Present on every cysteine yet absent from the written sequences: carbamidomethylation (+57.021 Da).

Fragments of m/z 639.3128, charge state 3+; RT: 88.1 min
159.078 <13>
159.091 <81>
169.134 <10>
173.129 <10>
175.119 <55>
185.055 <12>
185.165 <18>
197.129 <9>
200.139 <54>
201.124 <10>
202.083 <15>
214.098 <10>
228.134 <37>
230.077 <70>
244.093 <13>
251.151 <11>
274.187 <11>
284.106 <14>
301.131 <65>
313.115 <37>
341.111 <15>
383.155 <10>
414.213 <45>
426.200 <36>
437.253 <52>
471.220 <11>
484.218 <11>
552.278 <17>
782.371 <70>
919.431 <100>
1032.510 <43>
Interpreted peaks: y1 = 175.119, y2 = 274.187, y3 = 437.253, y4 = 552.278, y6 = 782.371, y7 = 919.431, y8 = 1032.510, b3 = 244.093, b5 = 471.220, b4-NH3 = 341.111, int(NL-CO) = 200.139, int(DN-CO) = 202.083, int(NL) = 228.134, int(DN) = 230.077, int(LH) = 251.151, int(WN) = 301.131, int(NLW) = 414.213, imm(W) = 159.091
Possible sequences:
1. GADNLWNLLHTEDYVR (very high)
Modifications: none; Monoisotopic mass: 1914.9224 Da; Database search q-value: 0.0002; Order taken from the database: G1-D3, N4-L5, W6-L8, T11-E12

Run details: Biological source: Microbacterium sp. The study examines the proteome of Microbacterium sp. HG3 exposed to 10 µM uranyl nitrate compared with unexposed control cultures. Samples were taken 30 min, 4 h and 24 h after exposure, and spectra were searched against a protein database derived from the strain's complete genome. Sample details: strain: HG3. The protease here was trypsin. These spectra were measured on Q Exactive HF.